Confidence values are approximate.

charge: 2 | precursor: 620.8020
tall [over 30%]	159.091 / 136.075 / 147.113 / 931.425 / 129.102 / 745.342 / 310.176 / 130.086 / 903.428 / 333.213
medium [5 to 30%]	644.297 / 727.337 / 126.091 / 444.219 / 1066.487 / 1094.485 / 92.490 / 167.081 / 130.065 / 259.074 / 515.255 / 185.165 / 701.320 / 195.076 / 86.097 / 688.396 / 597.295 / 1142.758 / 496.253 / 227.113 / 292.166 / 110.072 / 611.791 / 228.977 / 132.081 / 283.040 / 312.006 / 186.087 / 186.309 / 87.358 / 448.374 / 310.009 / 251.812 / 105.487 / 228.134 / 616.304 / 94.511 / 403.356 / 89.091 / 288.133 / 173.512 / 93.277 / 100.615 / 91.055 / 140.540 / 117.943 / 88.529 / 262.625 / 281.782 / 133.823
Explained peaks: 147.113 -> y1, 310.176 -> y2, 496.253 -> y3, 597.295 -> y4, 444.219 -> b4, 515.255 -> b5, 644.297 -> b6, 745.342 -> b7, 931.425 -> b8, 1094.485 -> b9, 129.102 -> y1-H2O, 130.086 -> y1-NH3, 292.166 -> y2-H2O, 227.113 -> b2-NH3, 727.337 -> b7-H2O, 616.304 -> a6, 903.428 -> a8, 1066.487 -> a9, 611.791 -> precursor-H2O++, 288.133 -> int(TW), 136.075 -> immonium Y, 159.091 -> immonium W
Candidates:
- SRAEAETWYK: 99%
Modified residues: none
Molecular formula: C55H81N15O18
Monoisotopic mass: 1239.5884 Da
Precursor error: +0.8 ppm
Matched intensity: 64%
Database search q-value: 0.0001
Neutral mass: 1239.589 Da
Order taken from the database: S1-E4

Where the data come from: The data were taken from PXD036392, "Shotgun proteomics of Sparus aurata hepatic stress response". Biological source: Sparus aurata. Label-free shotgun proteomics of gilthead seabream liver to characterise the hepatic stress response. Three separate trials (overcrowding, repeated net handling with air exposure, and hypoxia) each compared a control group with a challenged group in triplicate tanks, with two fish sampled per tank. The sample: material: liver; trial: net handling; time: 45 days. The protease used was trypsin. Acquired on Q Exactive.